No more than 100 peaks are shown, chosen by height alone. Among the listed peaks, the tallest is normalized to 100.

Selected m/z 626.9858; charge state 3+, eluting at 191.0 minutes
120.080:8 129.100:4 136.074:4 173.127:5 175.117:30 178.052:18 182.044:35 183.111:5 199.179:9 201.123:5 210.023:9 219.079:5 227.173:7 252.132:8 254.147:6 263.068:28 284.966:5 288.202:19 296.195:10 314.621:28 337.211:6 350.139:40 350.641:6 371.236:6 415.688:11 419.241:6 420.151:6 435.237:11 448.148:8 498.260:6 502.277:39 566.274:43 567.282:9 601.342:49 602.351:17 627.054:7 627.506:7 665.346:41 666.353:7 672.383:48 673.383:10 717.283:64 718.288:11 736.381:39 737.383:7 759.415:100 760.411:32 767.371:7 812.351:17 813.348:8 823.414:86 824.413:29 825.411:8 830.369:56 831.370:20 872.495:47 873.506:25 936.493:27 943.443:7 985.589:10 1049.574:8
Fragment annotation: y1+ at 175.12, y2+ at 288.20, y3+ at 435.24, y4+ at 566.27, y5+ at 665.35, y6+ at 736.38, y7+ at 823.41, y8+ at 936.49, y9+ at 1049.57, b2+ at 263.07, b4+ at 448.15, b7+ at 717.28, b8+ at 830.37, b9+ at 943.44, y3-CH4SO+ at 371.24, y4-CH4SO+ at 502.28, y5-CH4SO+ at 601.34, y6-CH4SO+ at 672.38, y7-CH4SO+ at 759.42, y8-CH4SO+ at 872.50, b8-H2O+ at 812.35, a4+ at 420.15, internal LS-CO at 173.13, internal LS-H2O at 183.11, internal LL-CO at 199.18, internal LS at 201.12, internal M[Oxidation]A at 219.08, internal LL at 227.17, y4+ 13C at 567.28, y5-CH4SO+ 13C at 602.35, y5+ 13C at 666.35, y6-CH4SO+ 13C at 673.38, b7+ 13C at 718.29, y6+ 13C at 737.38, y7-CH4SO+ 13C at 760.41, b8-H2O+ 13C at 813.35, y7+ 13C at 824.41, y7+ 13C2 at 825.41, b8+ 13C at 831.37
Suggested sequence: DM[Oxidation]ANPTALLLSAVMM[Oxidation]LR, low, 55% or DM[Oxidation]ANPTALLLSAVM[Oxidation]MLR, low, 45%
Too few site-determining ions to place the modification firmly.
Observed mass: 1877.936 Da

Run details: Species listed for the study: Homo sapiens and Mus musculus. Sample details: material: iPSC-derived cardiomyocytes; time: day 115 of differentiation; extract: mitochondria-enriched protein extract. The sample was digested using trypsin. Measurements were performed with Q Exactive as the instrument.